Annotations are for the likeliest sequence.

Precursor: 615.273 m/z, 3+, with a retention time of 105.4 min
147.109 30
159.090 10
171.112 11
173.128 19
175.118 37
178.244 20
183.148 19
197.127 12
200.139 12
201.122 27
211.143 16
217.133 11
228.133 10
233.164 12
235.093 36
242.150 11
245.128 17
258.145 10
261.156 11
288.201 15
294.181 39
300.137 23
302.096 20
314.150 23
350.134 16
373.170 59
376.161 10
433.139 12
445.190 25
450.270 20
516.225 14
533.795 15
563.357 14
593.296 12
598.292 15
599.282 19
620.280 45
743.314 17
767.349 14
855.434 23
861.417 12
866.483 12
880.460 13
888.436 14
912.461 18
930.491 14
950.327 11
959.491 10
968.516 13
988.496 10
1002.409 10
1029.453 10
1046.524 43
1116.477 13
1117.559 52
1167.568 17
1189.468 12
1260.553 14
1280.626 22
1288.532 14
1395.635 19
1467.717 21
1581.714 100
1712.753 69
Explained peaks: -
Likeliest peptide: no peptide assigned
Measured neutral mass: 1842.797 Da

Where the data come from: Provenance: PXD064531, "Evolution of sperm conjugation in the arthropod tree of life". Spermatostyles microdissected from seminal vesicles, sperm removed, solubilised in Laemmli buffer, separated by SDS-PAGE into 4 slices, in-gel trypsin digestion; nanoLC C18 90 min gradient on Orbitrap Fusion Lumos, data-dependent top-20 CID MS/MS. Recorded for this sample: organism: Cuerna striata; material: spermatostyles (pooled from several males); extract: SDS-PAGE gel slice, in-gel tryptic digest; fraction: gel slice 2. Protein digestion was performed with trypsin. Mass spectrometer used: Orbitrap Fusion Lumos.